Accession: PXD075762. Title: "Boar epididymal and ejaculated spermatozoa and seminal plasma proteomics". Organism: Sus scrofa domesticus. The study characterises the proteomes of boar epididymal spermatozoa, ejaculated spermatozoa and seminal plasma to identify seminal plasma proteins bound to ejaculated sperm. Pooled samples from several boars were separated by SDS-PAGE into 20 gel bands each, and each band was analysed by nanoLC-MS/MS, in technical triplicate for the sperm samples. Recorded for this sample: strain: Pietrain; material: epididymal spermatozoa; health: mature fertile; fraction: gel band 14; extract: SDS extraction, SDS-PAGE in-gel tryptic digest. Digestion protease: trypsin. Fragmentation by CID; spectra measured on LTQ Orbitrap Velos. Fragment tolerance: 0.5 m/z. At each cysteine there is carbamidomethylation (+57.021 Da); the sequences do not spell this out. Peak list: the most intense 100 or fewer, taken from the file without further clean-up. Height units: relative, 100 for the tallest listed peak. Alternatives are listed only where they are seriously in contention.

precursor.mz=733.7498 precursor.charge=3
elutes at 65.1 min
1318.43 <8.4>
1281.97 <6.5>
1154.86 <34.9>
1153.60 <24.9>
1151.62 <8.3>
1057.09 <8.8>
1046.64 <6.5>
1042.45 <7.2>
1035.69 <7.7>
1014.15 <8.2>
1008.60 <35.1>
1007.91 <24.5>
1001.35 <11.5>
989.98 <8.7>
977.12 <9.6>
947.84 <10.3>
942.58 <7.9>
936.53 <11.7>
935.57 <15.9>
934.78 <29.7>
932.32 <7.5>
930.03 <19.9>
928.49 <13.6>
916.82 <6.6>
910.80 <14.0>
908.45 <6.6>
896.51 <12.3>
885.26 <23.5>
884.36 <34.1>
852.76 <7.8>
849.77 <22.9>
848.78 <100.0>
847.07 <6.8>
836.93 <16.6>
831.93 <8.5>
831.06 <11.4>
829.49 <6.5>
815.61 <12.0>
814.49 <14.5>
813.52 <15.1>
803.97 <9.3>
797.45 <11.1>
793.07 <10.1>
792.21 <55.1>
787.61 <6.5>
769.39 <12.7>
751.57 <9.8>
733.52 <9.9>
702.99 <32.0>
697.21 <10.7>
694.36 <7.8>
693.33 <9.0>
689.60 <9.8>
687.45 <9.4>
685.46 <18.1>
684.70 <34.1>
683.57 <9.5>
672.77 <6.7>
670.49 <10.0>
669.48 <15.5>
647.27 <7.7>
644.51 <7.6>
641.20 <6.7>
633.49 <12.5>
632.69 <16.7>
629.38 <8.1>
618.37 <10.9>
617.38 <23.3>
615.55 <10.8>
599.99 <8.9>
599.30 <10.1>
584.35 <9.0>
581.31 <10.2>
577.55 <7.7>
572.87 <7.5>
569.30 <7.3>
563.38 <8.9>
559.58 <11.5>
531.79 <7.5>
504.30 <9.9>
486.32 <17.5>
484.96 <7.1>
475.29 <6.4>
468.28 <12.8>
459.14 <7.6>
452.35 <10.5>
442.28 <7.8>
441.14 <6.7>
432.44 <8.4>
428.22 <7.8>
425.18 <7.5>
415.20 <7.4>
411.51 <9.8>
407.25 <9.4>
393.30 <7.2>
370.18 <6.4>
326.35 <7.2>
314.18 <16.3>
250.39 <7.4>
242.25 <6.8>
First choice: PSFTALLTSQPQIQKEIVAK [firm]
Modified residues: none; Elemental formula: C100H167N25O30; Monoisotopic mass: 2198.2311 Da; Error: -1.6 ppm; Measured neutral mass: 2198.228 Da
Fragment ions: 314.18 (b3-H2O), 415.20 (b4-H2O), 504.30 (b5), 563.38 (b11-H2O(2+)), 577.55 (y10(2+)), 599.30 (b6-H2O), 617.38 (b6), 618.37 (b6 isotope), 684.70 (y12(2+)), 687.45 (y6), 792.21 (y14(2+)), 797.45 (y7-H2O), 848.78 (y15(2+)), 884.36 (y16(2+)), 928.49 (y8), 934.78 (y17(2+)), 1007.91 (y18(2+)), 1046.64 (b10), 1153.60 (y10)